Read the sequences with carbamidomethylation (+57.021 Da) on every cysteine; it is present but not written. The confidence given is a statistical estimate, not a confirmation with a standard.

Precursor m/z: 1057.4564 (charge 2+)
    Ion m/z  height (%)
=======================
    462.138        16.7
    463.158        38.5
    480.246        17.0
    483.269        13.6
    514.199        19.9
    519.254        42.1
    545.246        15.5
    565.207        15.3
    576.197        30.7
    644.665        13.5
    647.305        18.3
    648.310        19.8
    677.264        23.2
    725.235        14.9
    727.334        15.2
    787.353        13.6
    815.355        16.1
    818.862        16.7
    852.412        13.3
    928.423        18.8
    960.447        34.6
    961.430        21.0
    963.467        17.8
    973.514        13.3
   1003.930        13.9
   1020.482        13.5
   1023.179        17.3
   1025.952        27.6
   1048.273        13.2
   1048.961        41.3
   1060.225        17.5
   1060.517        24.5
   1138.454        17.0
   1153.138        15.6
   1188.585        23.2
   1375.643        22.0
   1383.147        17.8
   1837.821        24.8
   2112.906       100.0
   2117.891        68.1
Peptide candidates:
1. M[Oxidation]EWNYDAQVN[Deamidated]AQQWADK (outside chance)
2. M[Oxidation]EWNYDAQVNAQQ[Deamidated]WADK (outside chance)
3. M[Oxidation]EWNYDAQVNAQ[Deamidated]QWADK (outside chance)
Localization is not certain.
Precursor neutral mass: 2112.898 Da
Fragment annotation (first sequence):
519.25 → y4
463.16 → b3
1837.82 → y15
1060.52 → y9
1188.59 → y10
961.43 → y8
647.31 → y5

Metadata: Sample from Mus musculus. Proteins were proteolysed with trypsin. Acquisition was done on timsTOF Pro. The software merged each recognised isotope cluster into one peak at charge 1.